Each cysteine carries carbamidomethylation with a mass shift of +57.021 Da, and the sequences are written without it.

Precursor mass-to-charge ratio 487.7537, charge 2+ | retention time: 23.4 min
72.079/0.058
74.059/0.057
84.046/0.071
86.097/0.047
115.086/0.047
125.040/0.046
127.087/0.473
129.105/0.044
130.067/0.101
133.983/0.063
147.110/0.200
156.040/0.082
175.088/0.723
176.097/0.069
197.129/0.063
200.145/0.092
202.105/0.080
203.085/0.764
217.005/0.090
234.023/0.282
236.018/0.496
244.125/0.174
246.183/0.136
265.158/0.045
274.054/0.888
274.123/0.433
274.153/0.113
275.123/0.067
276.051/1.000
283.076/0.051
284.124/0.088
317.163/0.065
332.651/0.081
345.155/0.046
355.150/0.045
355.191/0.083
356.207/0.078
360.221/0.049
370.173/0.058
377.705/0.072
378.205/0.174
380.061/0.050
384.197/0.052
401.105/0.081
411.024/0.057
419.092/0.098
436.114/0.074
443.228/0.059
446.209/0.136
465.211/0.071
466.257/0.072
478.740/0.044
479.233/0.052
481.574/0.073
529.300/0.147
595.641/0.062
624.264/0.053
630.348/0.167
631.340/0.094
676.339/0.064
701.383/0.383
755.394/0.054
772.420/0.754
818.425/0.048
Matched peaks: {"y1 +K": 147.110, "y2 +V": 246.183, "y5 +PAD": 529.300, "y6 +T": 630.348, "y7 +A": 701.383, "y8 +A": 772.420, "b2 +AM": 203.085, "b3 +A": 274.123, "b4 +A": 345.155, "b5 +T": 446.209, "y8-NH3": 755.394, "y8-H2O^2": 377.705, "y8-NH3^2": 378.205, "y9-H2O^2": 443.228, "a2": 175.088, "a4": 317.163, "parent-H2O^2": 478.740, "parent-NH3^2": 479.233, "int(PAD)": 284.124, "imm V": 72.079, "imm T": 74.059}
Sequence: AMAATPADVK
Estimated confidence: 99%
Calculated monoisotopic mass: 973.4903 Da; Explained intensity: 44%; Order taken from the database: A1-M2, P6-D8

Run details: Taxon: Morus alba. The sample: material: suspension culture cells; extract: total protein, phenol extraction, tryptic digest. The peptides come from proteins digested with trypsin. MS instrument: 6550 iFunnel Q-TOF LC/MS | fragmentation: CID.